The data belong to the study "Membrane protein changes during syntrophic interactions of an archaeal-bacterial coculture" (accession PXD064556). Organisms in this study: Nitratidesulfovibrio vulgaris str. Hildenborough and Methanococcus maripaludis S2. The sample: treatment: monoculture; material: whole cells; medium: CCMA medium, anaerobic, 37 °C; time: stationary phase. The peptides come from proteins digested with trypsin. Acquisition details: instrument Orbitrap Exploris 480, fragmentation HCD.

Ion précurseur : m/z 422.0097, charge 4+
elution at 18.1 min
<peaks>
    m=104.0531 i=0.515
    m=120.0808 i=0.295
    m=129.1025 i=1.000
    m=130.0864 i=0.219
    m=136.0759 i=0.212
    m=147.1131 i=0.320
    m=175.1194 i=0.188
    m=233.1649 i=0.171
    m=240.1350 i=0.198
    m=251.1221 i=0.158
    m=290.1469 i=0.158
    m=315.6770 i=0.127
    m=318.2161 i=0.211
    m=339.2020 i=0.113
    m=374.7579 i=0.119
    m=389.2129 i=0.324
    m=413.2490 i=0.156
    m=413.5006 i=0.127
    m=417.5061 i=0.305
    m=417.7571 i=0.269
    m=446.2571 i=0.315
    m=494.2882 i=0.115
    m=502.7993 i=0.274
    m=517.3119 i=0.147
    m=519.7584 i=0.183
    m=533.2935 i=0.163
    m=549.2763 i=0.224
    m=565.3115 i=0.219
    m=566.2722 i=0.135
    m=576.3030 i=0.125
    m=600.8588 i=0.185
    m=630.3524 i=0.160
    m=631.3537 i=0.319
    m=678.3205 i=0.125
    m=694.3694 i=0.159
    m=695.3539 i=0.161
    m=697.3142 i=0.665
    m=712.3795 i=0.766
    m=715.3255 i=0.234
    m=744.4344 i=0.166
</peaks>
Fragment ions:
175.12	y1 +R
290.15	y2 +D
389.21	y3 +V
517.31	y4 +K
631.35	y5 +N
744.43	y6 +I
446.26	y7²⁺ +F
502.80	y8²⁺ +L
600.86	y10²⁺ +PV
494.29	y8-NH3²⁺
240.14	b2-H2O
339.20	b3-H2O
417.51	p-H2O⁴⁺
417.76	p-NH3⁴⁺
120.08	imm F
Possible peptides:
1) EKVKPVLFINKVDR (prob. 99%)
Error: +3.6 ppm
Explained intensity: 34%
Bond coverage: 9 of 13
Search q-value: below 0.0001
Protein's organism: Methanococcus maripaludis
Neutral mass: 1684.010 Da